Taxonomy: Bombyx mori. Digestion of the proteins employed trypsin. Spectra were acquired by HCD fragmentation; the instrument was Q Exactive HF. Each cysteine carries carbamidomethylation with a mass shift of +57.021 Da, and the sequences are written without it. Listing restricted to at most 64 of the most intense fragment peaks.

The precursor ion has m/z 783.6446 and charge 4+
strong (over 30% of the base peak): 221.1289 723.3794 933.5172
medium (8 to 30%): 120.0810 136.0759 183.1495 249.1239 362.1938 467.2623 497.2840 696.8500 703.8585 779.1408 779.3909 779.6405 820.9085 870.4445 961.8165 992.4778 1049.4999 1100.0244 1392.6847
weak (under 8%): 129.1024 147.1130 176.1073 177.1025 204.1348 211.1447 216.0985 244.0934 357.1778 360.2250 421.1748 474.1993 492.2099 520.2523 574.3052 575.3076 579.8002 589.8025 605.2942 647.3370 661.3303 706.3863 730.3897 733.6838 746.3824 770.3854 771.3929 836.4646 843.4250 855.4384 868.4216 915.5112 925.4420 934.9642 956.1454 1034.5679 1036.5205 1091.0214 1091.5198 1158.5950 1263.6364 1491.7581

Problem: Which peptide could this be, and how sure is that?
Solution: TFGDAIIHVSHIDYAVEDNTPLPEHGVGK, very strong, 99%

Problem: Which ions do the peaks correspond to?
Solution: 120.08 F immonium | 129.10 y1-H2O+ | 136.08 Y immonium | 147.11 y1+ | 183.15 PL-CO internal | 204.13 y2+ | 211.14 PL internal | 216.10 NT internal | 221.13 a2+ | 244.09 GDA internal | 249.12 b2+ | 357.18 GDAI internal | 360.23 y4+ | 362.19 y7++ | 421.17 b4+ | 467.26 y9++ | 474.20 b5-H2O+ | 492.21 b5+ | 497.28 y5+ | 520.25 PEHGV internal | 589.80 b11++ | 605.29 b6+ | 696.85 y13++ | 703.86 b13++ | 723.38 y7+ | 733.68 b20+++ | 746.38 y14++ | 779.14 parent-H2O++++ | 779.39 parent-NH3++++ | 779.64 parent-NH3++++ iso1 | 820.91 b15++ | 836.46 y8+ | 855.44 b8+ | 870.44 b16++ | 915.51 y9-H2O+ | 933.52 y9+ | 934.96 b17++ | 961.82 y27+++ | 992.48 b18++ | 1034.57 y10+ | 1049.50 b19++ | 1091.02 b20-H2O++ | 1091.52 b20-NH3++ | 1100.02 b20++ | 1263.64 y12+ | 1392.68 y13+ | 1491.76 y14+

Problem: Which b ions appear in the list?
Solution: b2, b4, b5, b6, b8, b11, b13, b15, b16, b17, b18, b19 and b20.

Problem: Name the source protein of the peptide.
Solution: Acetyl-CoA hydrolase (A0A8R2AN42), residues 203 to 231.

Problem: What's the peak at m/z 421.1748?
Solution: Assignment for m/z 421.1748: b4+, i.e. the first 4 residues (TFGD), charge 1+.